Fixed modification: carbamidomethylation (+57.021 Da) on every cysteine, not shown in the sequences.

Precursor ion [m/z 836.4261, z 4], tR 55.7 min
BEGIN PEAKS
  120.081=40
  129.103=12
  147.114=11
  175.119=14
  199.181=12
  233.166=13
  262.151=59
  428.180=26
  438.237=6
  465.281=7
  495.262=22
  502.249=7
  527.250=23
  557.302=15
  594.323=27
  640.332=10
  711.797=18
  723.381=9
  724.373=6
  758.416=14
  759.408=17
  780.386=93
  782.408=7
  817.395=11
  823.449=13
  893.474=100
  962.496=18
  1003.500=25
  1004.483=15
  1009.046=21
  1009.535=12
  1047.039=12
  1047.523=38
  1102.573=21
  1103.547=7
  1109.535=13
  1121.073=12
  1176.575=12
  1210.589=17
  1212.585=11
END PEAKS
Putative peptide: MGIKASNTAEVFFDGVRVPSENVLGEVGSGFK as its M+1 isotope
Probability: 0.35
Next best: MGIKASNTAEVFFDGVRVPSEN(deam)VLGEVGSGFK 0.35; MGIKASN(deam)TAEVFFDGVRVPSENVLGEVGSGFK 0.20
Protein match: Very long-chain specific acyl-CoA dehydrogenase, mitochondrial (ACADVL, P49748)
Measured neutral mass: 3341.675 Da (M+1 peak)
Assignments (first sequence):
m/z 147.11: y1+
m/z 438.24: y4+
m/z 495.26: y5+
m/z 594.32: y6+
m/z 723.38: y7+
m/z 780.39: y8+
m/z 893.47: y9+
m/z 1047.04: y20++
m/z 1003.50: b10+
m/z 502.25: b10++
m/z 1102.57: b11+
m/z 129.10: y1-H2O+
m/z 1109.54: b21-H2O++
m/z 428.18: internal PSEN
m/z 527.25: internal PSENV
m/z 640.33: internal PSENVL
m/z 120.08: imm F

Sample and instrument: Sample origin: Homo sapiens. The proteins had been digested by trypsin. Precursors were fragmented using HCD.